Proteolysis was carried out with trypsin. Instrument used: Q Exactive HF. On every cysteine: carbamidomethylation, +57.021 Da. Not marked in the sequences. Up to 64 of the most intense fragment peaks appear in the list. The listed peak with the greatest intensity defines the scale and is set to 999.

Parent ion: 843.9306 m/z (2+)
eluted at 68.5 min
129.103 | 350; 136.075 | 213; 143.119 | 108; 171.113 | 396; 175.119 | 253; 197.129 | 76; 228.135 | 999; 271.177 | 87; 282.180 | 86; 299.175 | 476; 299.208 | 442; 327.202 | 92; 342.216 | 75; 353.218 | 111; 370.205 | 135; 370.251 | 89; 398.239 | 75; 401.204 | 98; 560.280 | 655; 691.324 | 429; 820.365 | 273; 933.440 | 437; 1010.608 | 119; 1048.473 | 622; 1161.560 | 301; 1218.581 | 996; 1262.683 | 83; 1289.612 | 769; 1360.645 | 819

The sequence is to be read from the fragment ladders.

Given a precursor m/z of 843.9306 and a charge of 2+, the neutral mass equals 1685.847 Da.

y series, C-terminal end first, starting from the mass of water plus a proton (19.018):
y1 175.119: +156.101 = R
y? 560.280: +385.161 = a stretch that the mass alone does not identify
y? 691.324: +131.044 = M
y? 820.365: +129.041 = E
y? 933.440: +113.075 = L/I
y? 1048.473: +115.033 = D
y? 1161.560: +113.087 = L/I
y? 1218.581: +57.021 = G
y? 1289.612: +71.031 = A
y? 1360.645: +71.033 = A
MH+ minus the last y ion: 326.21 = a stretch that the mass alone does not identify

b ladder, starting at 1.007 for a proton, read from the N-terminus:
b2 171.113: +170.106 = possibly A + V, or G + L/I (order not shown)
b3 228.135: +57.022 = G
b4 327.202: +99.067 = V
b5 398.239: +71.037 = A

Putting the steps together: {170.106}GVAAGLDLEM{385.161}R. This is not a full sequence. L stands for leucine or isoleucine, which have the same mass.

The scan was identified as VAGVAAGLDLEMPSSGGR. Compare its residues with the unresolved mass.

VA accounts for the 170.106 gap (calc. 170.106).
PSSGG accounts for the 385.161 gap (calc. 385.160).
Peptide mass: 1685.841 Da (calculated).

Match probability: 99%
Fragment matches:
175.119,y1
560.280,y6
691.324,y7
820.365,y8
933.440,y9
1048.473,y10
1161.560,y11
1218.581,y12
1289.612,y13
1360.645,y14
171.113,b2
228.135,b3
327.202,b4
398.239,b5
143.119,a2
299.208,a4